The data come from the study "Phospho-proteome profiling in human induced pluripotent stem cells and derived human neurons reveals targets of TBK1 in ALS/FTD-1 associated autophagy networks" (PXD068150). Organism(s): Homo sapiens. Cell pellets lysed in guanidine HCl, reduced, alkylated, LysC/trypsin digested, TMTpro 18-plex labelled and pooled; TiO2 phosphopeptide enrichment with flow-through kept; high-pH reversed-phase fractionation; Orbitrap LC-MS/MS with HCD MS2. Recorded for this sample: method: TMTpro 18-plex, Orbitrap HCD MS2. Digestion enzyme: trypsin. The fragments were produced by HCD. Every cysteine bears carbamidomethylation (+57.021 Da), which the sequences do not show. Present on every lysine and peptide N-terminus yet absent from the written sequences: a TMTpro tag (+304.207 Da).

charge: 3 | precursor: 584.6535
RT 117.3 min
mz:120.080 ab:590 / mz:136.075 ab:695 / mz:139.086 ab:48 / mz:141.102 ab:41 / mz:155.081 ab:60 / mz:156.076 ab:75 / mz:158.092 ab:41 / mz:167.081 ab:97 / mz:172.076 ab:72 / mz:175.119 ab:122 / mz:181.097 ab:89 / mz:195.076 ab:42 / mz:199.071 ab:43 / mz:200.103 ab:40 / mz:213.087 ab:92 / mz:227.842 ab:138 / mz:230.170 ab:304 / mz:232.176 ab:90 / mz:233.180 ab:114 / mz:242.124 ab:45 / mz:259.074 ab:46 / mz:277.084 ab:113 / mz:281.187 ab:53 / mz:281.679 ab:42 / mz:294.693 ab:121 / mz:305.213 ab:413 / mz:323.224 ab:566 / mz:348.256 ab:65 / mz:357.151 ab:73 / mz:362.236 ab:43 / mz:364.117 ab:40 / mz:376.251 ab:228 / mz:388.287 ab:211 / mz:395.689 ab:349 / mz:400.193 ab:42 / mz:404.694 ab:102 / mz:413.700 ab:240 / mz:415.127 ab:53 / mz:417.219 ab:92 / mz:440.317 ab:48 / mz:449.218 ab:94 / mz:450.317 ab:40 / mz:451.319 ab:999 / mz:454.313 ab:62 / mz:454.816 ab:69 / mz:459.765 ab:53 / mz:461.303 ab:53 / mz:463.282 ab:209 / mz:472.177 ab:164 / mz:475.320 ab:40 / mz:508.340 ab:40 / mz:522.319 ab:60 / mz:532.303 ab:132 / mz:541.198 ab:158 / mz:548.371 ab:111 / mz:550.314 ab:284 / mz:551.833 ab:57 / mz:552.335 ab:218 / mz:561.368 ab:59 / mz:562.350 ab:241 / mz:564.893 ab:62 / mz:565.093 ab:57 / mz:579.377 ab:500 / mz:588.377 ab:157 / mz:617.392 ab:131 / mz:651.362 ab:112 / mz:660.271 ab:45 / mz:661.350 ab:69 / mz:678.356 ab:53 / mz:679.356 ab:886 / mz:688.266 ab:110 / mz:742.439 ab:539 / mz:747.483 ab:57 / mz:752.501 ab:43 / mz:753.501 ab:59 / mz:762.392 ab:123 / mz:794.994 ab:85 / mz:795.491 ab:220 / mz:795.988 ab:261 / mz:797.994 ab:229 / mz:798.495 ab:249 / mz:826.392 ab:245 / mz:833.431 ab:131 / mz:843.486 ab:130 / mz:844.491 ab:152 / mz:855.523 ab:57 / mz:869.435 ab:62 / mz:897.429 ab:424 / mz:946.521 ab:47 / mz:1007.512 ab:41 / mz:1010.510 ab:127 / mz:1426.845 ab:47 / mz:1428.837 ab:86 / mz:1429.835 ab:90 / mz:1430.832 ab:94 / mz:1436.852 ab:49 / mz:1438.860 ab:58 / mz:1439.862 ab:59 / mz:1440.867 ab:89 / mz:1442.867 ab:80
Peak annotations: [(451.32, "y1"), (579.38, "y2"), (742.44, "y3"), (855.52, "y4"), (376.25, "b1"), (463.28, "b2"), (550.31, "b3"), (679.36, "b4"), (826.39, "b5"), (897.43, "b6"), (1010.51, "b7"), (561.37, "y2-H2O"), (562.35, "y2-NH3"), (281.68, "y2-NH3++"), (532.30, "b3-H2O"), (661.35, "b4-H2O"), (762.39, "b5-CH4SO"), (833.43, "b6-CH4SO"), (348.26, "a1"), (522.32, "a3"), (651.36, "a4"), (869.44, "a6"), (364.12, "internal SEM[+15.9949]"), (136.08, "immonium Y"), (305.21, "whole tag")]
Best hit: ASSEM[+15.9949]ALYQK
ID confidence: firm, 99%
Alternative assignments: none close
Modified residues: oxidation on M5
Precursor error: -1.9 ppm
Explained intensity: 45%
Cleavages seen: 9 of 9